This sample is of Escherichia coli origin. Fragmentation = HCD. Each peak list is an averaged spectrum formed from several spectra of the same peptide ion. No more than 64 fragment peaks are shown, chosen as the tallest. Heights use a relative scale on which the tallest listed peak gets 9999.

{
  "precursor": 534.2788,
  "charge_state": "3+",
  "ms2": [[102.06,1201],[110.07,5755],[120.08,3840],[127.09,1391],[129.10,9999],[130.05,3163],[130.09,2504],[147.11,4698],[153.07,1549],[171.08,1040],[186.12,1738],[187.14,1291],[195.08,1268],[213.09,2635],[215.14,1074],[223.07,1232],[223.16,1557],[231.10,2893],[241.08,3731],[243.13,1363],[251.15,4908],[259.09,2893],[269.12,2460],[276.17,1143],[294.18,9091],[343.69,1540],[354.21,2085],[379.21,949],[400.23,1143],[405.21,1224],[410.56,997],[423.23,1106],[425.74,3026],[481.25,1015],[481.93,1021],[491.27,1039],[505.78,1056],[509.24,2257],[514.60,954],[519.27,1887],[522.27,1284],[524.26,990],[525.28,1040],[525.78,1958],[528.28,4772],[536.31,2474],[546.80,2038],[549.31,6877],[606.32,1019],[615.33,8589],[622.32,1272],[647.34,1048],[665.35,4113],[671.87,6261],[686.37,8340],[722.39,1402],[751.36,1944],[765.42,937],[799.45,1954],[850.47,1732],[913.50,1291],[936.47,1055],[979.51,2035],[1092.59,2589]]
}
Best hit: (ac)-DTLHLEGKELEFK
Est. probability: 0.99
PTMs: acetylation on the N-terminus
Formula: C72H113N17O24
Monoisotopic mass: 1599.8144 Da
Cleavages seen: 11 of 12
Stretches of unproven order: G7-K8
Assignments: 102.06 (Imm-E), 110.07 (Imm-H), 120.08 (Imm-F), 129.10 (y1-H2O), 130.05 (a1), 130.09 (y1-NH3), 147.11 (y1), 186.12 (internal GK), 187.14 (internal TL-CO), 215.14 (internal TL), 223.16 (internal LH-CO), 231.10 (a2), 241.08 (b2-H2O), 243.13 (internal LE), 251.15 (internal LH), 259.09 (b2), 276.17 (y2-H2O), 294.18 (y2), 405.21 (y3-H2O), 410.56 (y10+++), 423.23 (y3), 425.74 (y7++), 481.25 (y8-H2O++), 481.93 (y12+++), 509.24 (b4), 524.26 (b9-H2O++), 528.28 (parent-H2O+++), 536.31 (y4), 546.80 (y9++), 606.32 (y10-H2O++), 615.33 (y10++), 622.32 (b5), 647.34 (y5-H2O), 665.35 (y5), 671.87 (y11++), 722.39 (y12++), 751.36 (b6), 850.47 (y7), 936.47 (b8), 979.51 (y8), 1092.59 (y9)